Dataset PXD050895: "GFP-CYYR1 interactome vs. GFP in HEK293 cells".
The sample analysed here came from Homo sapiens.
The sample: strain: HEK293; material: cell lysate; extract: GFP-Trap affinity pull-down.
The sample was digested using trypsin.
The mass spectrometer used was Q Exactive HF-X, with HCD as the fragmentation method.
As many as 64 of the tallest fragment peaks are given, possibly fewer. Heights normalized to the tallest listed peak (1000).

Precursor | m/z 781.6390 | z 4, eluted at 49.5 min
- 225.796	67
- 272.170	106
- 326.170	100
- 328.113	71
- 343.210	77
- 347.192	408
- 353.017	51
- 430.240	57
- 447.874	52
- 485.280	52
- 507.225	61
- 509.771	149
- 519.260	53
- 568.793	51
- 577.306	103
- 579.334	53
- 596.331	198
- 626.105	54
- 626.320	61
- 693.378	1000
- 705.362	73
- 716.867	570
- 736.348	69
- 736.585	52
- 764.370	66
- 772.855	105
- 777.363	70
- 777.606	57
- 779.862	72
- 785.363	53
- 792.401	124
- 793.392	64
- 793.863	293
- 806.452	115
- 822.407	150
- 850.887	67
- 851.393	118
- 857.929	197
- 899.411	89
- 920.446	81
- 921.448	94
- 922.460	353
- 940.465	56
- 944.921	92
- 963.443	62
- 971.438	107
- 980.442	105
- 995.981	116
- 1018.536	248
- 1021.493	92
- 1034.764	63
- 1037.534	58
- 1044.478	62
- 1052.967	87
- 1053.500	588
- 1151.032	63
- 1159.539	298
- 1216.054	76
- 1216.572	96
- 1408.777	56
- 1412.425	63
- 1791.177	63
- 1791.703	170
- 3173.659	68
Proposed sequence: ELRPQGSARPQPDPNAEFDPDLPGGGLHR
Chance of being right: 0.90
Mods: none; Theoretical neutral mass: 3122.5282 Da; Precursor mass error: -0.4 ppm; Bond coverage: 9 of 28; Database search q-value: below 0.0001; Protein match: Zinc finger protein 593 (ZNF593, O00488); Stretches of unproven order: E1-D13, P14-N15, P20-D21, G24-R29
Peak identities: 596.331 y6 | 693.378 y7 | 347.192 y7^2 | 806.452 y8 | 1018.536 y10 | 509.771 y10^2 | 716.867 b13^2 | 822.407 b15^2 | 857.929 b16^2 | 922.460 b17^2 | 995.981 b18^2 | 1053.500 b19^2 | 1159.539 b21^2 | 1044.478 b19-H2O^2 | 1151.032 b21-NH3^2 | 326.170 int(PDL) | 328.113 int(DPD)